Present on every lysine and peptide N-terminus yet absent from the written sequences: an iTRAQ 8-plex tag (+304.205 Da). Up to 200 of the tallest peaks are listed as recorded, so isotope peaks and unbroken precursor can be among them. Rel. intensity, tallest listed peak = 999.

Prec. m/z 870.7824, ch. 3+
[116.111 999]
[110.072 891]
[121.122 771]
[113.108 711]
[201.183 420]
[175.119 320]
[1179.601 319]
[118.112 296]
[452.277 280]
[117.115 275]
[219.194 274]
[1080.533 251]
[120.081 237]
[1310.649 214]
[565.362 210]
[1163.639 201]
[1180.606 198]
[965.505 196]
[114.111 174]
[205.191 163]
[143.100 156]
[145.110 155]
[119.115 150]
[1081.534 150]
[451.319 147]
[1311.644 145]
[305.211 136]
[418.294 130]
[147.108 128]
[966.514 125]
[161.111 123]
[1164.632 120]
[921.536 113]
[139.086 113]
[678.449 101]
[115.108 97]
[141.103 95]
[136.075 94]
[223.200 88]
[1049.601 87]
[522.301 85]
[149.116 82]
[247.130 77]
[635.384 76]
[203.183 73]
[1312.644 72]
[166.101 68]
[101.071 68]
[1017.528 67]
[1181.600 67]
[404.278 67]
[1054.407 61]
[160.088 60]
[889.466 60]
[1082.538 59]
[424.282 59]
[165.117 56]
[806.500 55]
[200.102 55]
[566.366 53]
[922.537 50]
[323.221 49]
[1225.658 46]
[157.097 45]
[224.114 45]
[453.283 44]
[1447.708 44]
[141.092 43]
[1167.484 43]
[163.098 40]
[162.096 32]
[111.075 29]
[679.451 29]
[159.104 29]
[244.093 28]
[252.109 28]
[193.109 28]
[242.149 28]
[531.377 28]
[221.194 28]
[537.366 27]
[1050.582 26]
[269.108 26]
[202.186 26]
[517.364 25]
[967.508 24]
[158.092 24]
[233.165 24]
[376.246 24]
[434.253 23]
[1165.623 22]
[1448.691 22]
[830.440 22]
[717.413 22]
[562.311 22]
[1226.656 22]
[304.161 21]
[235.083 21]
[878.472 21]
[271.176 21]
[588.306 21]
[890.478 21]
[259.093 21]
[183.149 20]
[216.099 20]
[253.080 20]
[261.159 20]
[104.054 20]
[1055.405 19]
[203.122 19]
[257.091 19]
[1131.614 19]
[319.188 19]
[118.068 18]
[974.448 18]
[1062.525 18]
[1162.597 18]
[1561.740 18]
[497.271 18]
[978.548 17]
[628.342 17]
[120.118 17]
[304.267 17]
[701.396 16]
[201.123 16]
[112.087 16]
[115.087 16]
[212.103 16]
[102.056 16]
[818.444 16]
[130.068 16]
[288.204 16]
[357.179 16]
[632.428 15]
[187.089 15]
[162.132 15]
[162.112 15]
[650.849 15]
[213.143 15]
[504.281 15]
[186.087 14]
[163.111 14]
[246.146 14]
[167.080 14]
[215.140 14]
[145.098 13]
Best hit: FILQDGANHMVDSNEISFIR
Estimated confidence: secure, 99%
PTMs: only the fixed ones; Formula: C108[13C]7H180N31[15N]O35S; Explained intensity: 66%; Bonds covered: 17 of 19; Observed mass: 2609.325 Da; Order not shown by the fragments: N14-E15, S17-F18
What each peak is: 116.11 (reporter), 110.07 (Imm-H), 121.12 (reporter), 113.11 (reporter), 175.12 (y1), 1179.60 (y10), 118.11 (reporter), 452.28 (b1), 117.12 (reporter), 1080.53 (y9), 1310.65 (y11), 565.36 (b2), 1163.64 (b8), 1180.61 (y10 M+1), 965.51 (y8), 114.11 (reporter), 119.12 (reporter), 1081.53 (y9 M+1), 1311.64 (y11 M+1), 305.21 (cleaved tag), 966.51 (y8 M+1), 921.54 (b5), 678.45 (b3), 115.11 (reporter), 1049.60 (b7), 522.30 (y4), 635.38 (y5), 1312.64 (y11 M+2), 101.07 (Imm-Q), 1181.60 (y10 M+2), 1082.54 (y9 M+2), 424.28 (a1), 806.50 (b4), 566.37 (b2 M+1), 922.54 (b5 M+1), 224.11 (int. NH-28), 453.28 (b1 M+1), 1447.71 (y12), 111.08 (Imm-H M+1), 679.45 (b3 M+1), 244.09 (int. QD), 252.11 (int. NH), 242.15 (int. LQ), 537.37 (a2), 269.11 (int. HM), 158.09 (y1-17), 233.17 (int. FI-28), 878.47 (y7), 271.18 (y2-17), 216.10 (int. QD-28), 261.16 (int. FI), 104.05 (Imm-M), 1062.53 (y9-18), 1162.60 (y10-17), 1561.74 (y13), 978.55 (b6), 120.12 (reporter), 201.12 (int. IS), 112.09 (Imm-R-17), 102.06 (Imm-E), 288.20 (y2), 357.18 (int. LQD), 650.85 (b9(2+)), 186.09 (int. AN)

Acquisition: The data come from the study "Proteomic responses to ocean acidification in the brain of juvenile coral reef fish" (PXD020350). Sample species: Acanthochromis polyacanthus. Sample details: material: whole brain; time: juvenile, 5 weeks old; extract: protein, tryptic peptides, SCX fractionated; mixed channels: control and elevated CO2 (short-term, long-term, inter-generational) for sensitive and tolerant parental phenotypes. Proteins were digested with trypsin. The instrument was Q Exactive HF.